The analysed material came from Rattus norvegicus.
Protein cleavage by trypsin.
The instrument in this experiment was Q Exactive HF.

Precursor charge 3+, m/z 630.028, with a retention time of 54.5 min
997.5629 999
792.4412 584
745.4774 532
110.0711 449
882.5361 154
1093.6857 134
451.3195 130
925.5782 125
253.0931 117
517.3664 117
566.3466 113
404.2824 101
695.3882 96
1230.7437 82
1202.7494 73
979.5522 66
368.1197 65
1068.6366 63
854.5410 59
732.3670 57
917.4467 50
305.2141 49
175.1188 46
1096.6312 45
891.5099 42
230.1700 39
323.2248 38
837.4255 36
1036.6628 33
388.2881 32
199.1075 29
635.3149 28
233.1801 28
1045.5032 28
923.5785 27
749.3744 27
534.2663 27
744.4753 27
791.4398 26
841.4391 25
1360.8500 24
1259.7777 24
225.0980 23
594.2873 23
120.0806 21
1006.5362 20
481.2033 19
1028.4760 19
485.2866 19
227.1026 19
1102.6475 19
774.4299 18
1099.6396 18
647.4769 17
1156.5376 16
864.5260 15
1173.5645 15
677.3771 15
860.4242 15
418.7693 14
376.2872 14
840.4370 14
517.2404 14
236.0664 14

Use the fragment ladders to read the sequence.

The precursor m/z of 630.028 at charge 3+ translates to a neutral mass of 1887.062 Da.

y series (read from the C-terminus; start 19.018, water plus a proton):
y1 451.3195: +432.3017 = K(+304.21)
y2 566.3466: +115.0271 = D
y3 695.3882: +129.0416 = E
y4 792.4412: +97.0530 = P
y5 891.5099: +99.0687 = V
y6 1006.5362: +115.0263 = D
What is left from the last y ion to MH+: 881.53 = a gap, left open

b ladder as read from the N-terminus, with a proton (1.007) as the base:
b1 404.2824: +403.2751 = V with the terminal +304.21
b2 517.3664: +113.0840 = L/I
b4 745.4774: +228.1110 = tentatively D + L/I, or E + V, or M + P, order unknown
b5 882.5361: +137.0587 = H
b6 997.5629: +115.0268 = D
b7 1096.6312: +99.0683 = V

Result: [+304.2071]-VL(228.1110 Da)HDVPEDK[+304.2071], incomplete where a mass is shown. Each L may be isoleucine.

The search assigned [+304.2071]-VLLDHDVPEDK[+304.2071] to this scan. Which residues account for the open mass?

Gap 228.1110 -> LD (228.111)
Total: 1887.060 Da calculated, 1887.062 Da from the precursor.

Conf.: 99%
Fragment assignments: 110.07: imm. H; 199.11: internal-PE-28; 225.10: internal-DH-28; 227.10: internal-PE; 253.09: internal-DH; 305.21: whole tag; 368.12: internal-DHD; 376.29: a1; 404.28: b1; 451.32: y1; 481.20: internal-LDHD; 517.37: b2; 566.35: y2; 677.38: y3-18; 695.39: y3; 745.48: b4; 774.43: y4-18; 792.44: y4; 854.54: a5; 864.53: b5-18; 882.54: b5; 891.51: y5; 979.55: b6-18; 997.56: b6; 1006.54: y6; 1068.64: a7; 1096.63: b7